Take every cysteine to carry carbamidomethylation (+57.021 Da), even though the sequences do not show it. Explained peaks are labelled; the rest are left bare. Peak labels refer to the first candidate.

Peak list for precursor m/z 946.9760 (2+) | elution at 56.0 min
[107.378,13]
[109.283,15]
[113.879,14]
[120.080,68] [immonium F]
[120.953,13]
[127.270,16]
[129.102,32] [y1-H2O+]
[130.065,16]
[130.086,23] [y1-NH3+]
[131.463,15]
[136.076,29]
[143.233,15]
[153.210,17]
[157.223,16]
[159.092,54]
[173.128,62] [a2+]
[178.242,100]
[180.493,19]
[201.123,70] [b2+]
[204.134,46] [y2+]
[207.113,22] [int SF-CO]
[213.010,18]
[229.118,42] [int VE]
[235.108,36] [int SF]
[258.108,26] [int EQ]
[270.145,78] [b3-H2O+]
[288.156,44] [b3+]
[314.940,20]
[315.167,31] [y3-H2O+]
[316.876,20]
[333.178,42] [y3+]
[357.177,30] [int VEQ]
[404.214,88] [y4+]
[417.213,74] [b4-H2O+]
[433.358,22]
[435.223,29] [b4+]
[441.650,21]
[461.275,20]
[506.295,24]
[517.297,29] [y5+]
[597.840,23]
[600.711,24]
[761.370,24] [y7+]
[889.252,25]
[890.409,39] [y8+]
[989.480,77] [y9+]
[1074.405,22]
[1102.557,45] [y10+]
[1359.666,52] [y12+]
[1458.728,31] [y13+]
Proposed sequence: SLSFVEQLVEEDIAEGK
How sure: 99%
Molecular formula: C83H133N19O31 | Precursor mass error: -2.1 ppm | Cleavages seen: 12 of 16 | Order not shown by the fragments: S1-L2, E6-Q7, E11-D12, G16-K17

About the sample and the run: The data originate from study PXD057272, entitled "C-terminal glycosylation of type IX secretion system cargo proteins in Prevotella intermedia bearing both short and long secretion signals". Source species: Prevotella intermedia ATCC 25611 = DSM 20706. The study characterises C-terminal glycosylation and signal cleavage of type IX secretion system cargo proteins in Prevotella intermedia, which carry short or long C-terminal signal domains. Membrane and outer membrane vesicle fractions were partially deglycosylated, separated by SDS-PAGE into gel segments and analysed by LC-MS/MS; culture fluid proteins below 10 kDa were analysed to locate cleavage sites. Sample details: strain: ATCC 25611; medium: brain-heart infusion and tryptic soy broth with hemin, vitamin K and cysteine; time: 24 h growth. Protein cleavage by trypsin. Instrument | Orbitrap Fusion Lumos.